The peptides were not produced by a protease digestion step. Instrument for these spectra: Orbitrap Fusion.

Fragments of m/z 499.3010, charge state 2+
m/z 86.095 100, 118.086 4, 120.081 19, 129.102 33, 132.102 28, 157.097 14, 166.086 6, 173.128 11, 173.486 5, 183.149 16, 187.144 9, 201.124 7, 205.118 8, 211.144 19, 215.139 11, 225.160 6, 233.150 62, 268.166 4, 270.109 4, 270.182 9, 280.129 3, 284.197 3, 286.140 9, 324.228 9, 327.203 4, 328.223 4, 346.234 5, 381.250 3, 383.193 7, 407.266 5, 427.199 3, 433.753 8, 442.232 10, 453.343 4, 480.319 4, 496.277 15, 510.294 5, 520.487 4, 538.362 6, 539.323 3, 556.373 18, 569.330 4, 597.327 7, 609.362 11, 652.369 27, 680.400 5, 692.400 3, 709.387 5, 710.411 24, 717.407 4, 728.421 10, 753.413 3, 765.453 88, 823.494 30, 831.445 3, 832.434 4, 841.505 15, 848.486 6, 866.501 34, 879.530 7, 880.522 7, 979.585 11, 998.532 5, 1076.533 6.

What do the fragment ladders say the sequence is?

The precursor ion (m/z 499.3010, charge 2+) has a neutral mass of 996.587 Da.

y ladder as read from the C-terminus, with water plus a proton (19.018) as the base:
y1 132.102: +113.084 = L/I
y2 233.150: +101.048 = T
y3 346.234: +113.084 = L/I
y5 556.373: +210.139 = perhaps L/I + P (order unknown)
y7 728.421: +172.048 = perhaps D + G (order unknown)
y8 841.505: +113.084 = L/I
Delta mass, final y ion to intact peptide (MH+): 156.09 = perhaps R, or G + V (order unknown)

The b series is read from the N-terminus and starts from a proton (1.007):
b? 157.097: +156.090 = perhaps R, or G + V (order unknown)
b? 270.182: +113.085 = L/I
b? 327.203: +57.021 = G
b? 442.232: +115.029 = D
b? 652.369: +210.137 = perhaps L/I + P (order unknown)
b? 765.453: +113.084 = L/I
b? 866.501: +101.048 = T
From the last b ion up to MH+ less water: 113.08 = L/I

That gives {156.090}LGD{210.137}LTL; these steps do not settle the rest. I and L are not distinguished.

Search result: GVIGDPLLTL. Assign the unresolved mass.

GV weighs 156.090, for the gap of 156.090.
PL weighs 210.137, for the gap of 210.137.
Total: 996.586 Da calculated, 996.587 Da from the precursor.

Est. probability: 99%
Labelled peaks: immonium L/I at 86.095, b8 at 765.453, y2 at 233.150, b9 at 866.501, a2 at 129.102, y8-H2O at 823.494, y1 at 132.102, b7 at 652.369, y7-H2O at 710.411, internal-PL at 211.144, y5 at 556.373, internal-PL-CO at 183.149, y8 at 841.505, b2 at 157.097, y2-H2O at 215.139, b5 at 442.232, y7 at 728.421, internal-IGD at 286.140, internal-PLL at 324.228, b3 at 270.182, internal-IGDP at 383.193, y5-H2O at 538.362, b9-H2O at 848.486, y3 at 346.234, b4 at 327.203, internal-GDP at 270.109, y3-H2O at 328.223